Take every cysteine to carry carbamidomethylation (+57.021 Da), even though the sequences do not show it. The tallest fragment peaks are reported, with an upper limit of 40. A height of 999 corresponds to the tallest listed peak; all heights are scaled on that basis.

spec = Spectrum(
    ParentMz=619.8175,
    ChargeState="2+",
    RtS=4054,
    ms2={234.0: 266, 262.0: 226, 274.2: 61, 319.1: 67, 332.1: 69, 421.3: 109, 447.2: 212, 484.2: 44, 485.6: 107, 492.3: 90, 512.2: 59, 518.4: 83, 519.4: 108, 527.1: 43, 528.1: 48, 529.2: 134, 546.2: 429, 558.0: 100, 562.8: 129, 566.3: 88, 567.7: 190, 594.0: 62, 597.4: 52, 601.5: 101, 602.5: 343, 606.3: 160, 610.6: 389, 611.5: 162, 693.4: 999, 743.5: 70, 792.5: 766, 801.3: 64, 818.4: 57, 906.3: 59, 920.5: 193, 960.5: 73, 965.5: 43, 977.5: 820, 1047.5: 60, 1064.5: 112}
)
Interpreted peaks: a2 234.0, b2 262.0, y2 274.2, b3 319.1, y3 421.3, b4 447.2, y4 492.3, b5-H2O 528.1, b5-NH3 529.2, b5 546.2, y10²⁺ 562.8, y5 606.3, p-H2O²⁺ 610.6, y6 693.4, y7 792.5, b8-NH3 801.3, b8 818.4, y8 920.5, y9-NH3 960.5, b9 965.5, y9 977.5, b10-NH3 1047.5, b10 1064.5
Likeliest peptide: NFGQVSNAFVR
Conf.: near certain
Could also be: none close
Mods: none
Molecular formula: C55H83N17O16
Intensity explained: 76%
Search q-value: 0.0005
Measured neutral mass: 1237.620 Da
Cleavage: one end was not made by the enzyme
Order not fixed by the main ion series: none

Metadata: The sample originates from Bacillus subtilis subsp. subtilis str. 168. Recorded for this sample: strain: 168 trp+; material: cells; extract: trypsin digest; method: LTQ Orbitrap Elite, CID. Proteins were subjected to digestion with trypsin. Method used for fragmentation: CID. MS2 resolution: low (0.5 m/z tolerance).